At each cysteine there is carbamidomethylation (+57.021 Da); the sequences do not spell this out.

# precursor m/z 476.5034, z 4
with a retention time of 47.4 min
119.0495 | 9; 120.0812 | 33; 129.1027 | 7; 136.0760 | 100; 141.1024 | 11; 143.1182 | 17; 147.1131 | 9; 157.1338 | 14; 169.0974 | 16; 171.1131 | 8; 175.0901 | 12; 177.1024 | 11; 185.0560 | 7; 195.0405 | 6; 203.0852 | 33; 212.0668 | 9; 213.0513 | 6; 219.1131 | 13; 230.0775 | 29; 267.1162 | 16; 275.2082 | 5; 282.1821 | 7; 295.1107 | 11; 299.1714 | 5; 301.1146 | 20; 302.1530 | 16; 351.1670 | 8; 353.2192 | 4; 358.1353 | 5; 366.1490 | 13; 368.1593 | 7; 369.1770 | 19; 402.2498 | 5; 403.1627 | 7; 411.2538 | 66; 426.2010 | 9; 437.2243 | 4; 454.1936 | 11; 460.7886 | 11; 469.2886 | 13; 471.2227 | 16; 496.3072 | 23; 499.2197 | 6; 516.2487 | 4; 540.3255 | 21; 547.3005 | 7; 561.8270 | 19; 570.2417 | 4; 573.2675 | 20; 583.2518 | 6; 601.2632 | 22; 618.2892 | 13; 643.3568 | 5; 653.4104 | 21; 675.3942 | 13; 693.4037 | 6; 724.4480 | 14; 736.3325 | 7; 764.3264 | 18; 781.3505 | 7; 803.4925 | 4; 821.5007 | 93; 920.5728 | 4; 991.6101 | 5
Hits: {"DNAIGFYMAVPALAGHKK": "secure, 99%"}
Elemental formula: C87H135N23O23S
Monoisotopic mass: 1901.9822 Da
Precursor mass error: +1.2 ppm
Bond coverage: 14 of 17
Protein: Epidermal growth factor-like protein 6 (EGFL6, Q8IUX8)
Protein positions: 427-444
Taxon: Homo sapiens
Peak assignments:
ion	m/z
y1	147.11
y2	275.21
y4	469.29
y5	540.33
y6	653.41
y7	724.45
y8	821.50
y8^2	411.25
y9	920.57
y9^2	460.79
y10	991.61
y10^2	496.31
y11^2	561.83
y12^2	643.36
b2	230.08
b3	301.11
b5	471.22
b6	618.29
b7	781.35
y1-H2O	129.10
b2-H2O	212.07
b2-NH3	213.05
b5-NH3	454.19
b6-NH3	601.26
b7-NH3	764.33
internal PA-CO	141.10
internal IG-CO	143.12
internal PA	169.10
internal IG	171.11
internal MA-CO	175.09
internal MA	203.09
internal YM-CO	267.12
internal PAL	282.18
internal YM	295.11
internal NAI	299.17
internal MAV	302.15
internal PALA	353.22
internal YMA	366.15
internal GFY	368.16
internal PALAGH	547.30
Imm-F	120.08
Imm-Y	136.08

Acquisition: This one is from Homo sapiens. Proteolysis: trypsin. Fragmented using HCD.